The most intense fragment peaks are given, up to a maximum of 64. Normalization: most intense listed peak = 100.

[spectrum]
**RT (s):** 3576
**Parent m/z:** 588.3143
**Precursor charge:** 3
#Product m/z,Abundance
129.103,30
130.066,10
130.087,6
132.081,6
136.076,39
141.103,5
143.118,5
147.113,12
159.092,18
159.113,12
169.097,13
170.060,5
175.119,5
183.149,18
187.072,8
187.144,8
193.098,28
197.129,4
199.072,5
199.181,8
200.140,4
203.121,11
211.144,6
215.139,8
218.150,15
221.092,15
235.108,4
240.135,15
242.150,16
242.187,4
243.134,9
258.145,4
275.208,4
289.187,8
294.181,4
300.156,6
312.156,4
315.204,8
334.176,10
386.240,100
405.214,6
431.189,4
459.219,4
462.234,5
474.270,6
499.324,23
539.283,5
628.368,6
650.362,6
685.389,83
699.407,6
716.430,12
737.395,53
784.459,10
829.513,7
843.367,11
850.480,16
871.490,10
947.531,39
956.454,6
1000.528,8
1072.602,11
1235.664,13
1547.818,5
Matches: {"GYIQSTIESVGELPAAK": "near certain"}
Modifications: none; Theoretical neutral mass: 1761.9149 Da; Mass error: +3.5 ppm; Share of listed intensity explained: 62%; Source protein: Aspartyl/glutamyl-tRNA(Asn/Gln) amidotransferase subunit B (gatB, A0A0B7GYJ2); Location: 302-318; Residues the ladder does not order: G1-Y2, S5-I7
Fragment annotation:
* 129.10 = y1-H2O
* 130.09 = y1-NH3
* 136.08 = imm. Y
* 141.10 = internal PA-CO
* 147.11 = y1
* 169.10 = internal PA
* 183.15 = internal LP-CO
* 187.07 = internal GE
* 187.14 = internal TI-CO
* 193.10 = a2
* 197.13 = internal TI-H2O
* 200.14 = y2-H2O
* 211.14 = internal LP
* 215.14 = internal TI
* 218.15 = y2
* 221.09 = b2
* 240.14 = internal PAA
* 242.15 = internal IQ
* 243.13 = internal IE
* 289.19 = y3
* 300.16 = internal GEL
* 334.18 = b3
* 386.24 = y4
* 405.21 = internal YIQ
* 462.23 = b4
* 499.32 = y5
* 628.37 = y6
* 685.39 = y7
* 784.46 = y8
* 871.49 = y9
* 1000.53 = y10

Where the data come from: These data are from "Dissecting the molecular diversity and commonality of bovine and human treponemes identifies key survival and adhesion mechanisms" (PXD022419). Sample details: organism: Treponema phagedenis; material: cell pellet. The peptides come from proteins digested with trypsin. Spectra from Q Exactive.